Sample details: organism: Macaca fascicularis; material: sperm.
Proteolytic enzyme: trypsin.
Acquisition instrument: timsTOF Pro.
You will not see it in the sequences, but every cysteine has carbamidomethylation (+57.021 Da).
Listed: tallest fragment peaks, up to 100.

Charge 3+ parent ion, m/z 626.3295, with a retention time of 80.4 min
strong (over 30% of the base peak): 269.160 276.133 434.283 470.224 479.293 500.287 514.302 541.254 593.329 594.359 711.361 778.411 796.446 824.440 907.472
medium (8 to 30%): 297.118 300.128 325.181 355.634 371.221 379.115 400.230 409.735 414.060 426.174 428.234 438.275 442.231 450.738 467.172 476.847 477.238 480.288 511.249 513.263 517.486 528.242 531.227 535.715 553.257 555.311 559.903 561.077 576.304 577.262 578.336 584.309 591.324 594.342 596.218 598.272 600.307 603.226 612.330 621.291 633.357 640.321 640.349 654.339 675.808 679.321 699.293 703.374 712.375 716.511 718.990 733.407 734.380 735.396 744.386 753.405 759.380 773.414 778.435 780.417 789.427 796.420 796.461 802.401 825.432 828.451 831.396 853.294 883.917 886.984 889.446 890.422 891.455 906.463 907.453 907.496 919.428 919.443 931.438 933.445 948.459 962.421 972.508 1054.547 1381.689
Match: APDSGLLGLFQGQNPLLH [high]
Molecular formula: C85H133N23O25
Calculated mass: 1875.9843 Da
Matched intensity: 27%
Cleavages seen: 9 of 17
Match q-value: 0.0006
Stretches of unproven order: A1-L6, G12-Q13, P15-L16, L17-H18
Fragment annotation:
479.293 y4
778.411 y7
711.361 b8
824.440 b9
269.160 y2
541.254 b6
796.446 a9
593.329 y5
576.304 y5-NH3
325.181 internal NPL
654.339 b7
513.263 a6
612.330 y11²⁺
300.128 internal GQN
889.446 y8-NH3
906.463 y8